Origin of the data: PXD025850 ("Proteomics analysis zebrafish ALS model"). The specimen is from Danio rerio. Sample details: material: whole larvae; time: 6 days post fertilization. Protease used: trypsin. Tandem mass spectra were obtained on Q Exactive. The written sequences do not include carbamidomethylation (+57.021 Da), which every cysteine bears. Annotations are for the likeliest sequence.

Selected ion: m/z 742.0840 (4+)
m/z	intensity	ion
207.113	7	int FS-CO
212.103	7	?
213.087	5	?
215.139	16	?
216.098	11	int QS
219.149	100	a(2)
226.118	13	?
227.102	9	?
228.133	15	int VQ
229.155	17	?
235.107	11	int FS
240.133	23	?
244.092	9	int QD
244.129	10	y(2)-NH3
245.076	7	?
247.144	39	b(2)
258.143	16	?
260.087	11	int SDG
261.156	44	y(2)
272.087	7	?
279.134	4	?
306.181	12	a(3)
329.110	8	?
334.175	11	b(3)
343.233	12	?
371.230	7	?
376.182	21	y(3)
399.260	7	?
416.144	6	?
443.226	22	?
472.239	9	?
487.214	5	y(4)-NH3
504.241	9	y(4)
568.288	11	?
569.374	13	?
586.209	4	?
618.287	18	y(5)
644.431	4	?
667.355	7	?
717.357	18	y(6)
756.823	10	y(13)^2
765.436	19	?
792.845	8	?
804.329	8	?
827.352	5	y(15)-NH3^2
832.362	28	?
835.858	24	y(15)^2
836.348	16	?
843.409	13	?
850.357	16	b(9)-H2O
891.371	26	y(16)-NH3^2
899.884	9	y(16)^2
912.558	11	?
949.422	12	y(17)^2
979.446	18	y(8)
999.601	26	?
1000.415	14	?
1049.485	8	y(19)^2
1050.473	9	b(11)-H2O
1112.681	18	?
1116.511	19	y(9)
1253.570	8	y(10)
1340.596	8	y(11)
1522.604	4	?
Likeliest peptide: VFSSDGSSTVTVQSAGDSHHFDVNQDNK (99%)
Explained intensity: 56%
Backbone bonds with an ion: 16 of 27
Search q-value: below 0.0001
Observed mass: 2964.307 Da